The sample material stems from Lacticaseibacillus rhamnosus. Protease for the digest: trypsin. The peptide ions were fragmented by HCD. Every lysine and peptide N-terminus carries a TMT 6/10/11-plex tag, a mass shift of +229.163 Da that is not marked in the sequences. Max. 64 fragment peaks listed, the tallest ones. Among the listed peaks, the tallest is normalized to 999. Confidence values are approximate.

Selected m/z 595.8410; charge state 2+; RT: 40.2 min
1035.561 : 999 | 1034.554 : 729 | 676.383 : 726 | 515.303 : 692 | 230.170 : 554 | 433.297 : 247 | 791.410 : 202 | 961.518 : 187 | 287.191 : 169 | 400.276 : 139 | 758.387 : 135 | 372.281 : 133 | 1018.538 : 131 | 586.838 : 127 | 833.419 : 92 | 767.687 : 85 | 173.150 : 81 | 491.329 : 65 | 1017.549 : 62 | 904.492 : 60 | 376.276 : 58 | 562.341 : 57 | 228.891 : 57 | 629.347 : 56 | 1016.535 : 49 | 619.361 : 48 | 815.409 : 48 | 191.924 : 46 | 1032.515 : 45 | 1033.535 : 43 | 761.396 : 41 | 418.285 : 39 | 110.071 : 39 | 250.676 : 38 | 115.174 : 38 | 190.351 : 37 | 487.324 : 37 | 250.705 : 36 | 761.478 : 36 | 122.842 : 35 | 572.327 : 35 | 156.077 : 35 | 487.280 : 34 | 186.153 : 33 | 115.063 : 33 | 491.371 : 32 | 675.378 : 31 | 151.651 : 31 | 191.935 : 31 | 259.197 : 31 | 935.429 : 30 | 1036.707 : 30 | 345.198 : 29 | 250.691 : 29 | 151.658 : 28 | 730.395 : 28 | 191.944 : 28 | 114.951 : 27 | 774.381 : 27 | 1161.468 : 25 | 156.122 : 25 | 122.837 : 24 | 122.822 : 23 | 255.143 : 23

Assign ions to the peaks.
intact tag 230.170, a1 259.197, b1 287.191, a2 372.281, y1 376.276, b2 400.276, y2 433.297, b3 515.303, y3 562.341, b4 572.327, precursor-18^2 586.838, y4 619.361, b5 629.347, y5 676.383, a6 730.395, b6 758.387, y6-17 774.381, y6 791.410, b7 815.409, y7 904.492

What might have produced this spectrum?
GIDGGEGK
Certainty: secure, 99%
Lower-ranked matches: none found

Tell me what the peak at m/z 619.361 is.
mz=619.361; ion=y4; description=the last 4 residues (GEGK), charge 1+

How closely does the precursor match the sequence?
Theoretical m/z = 595.8427, thus error = -2.9 ppm.

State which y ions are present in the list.
y1, y2, y3, y4, y5, y6 and y7.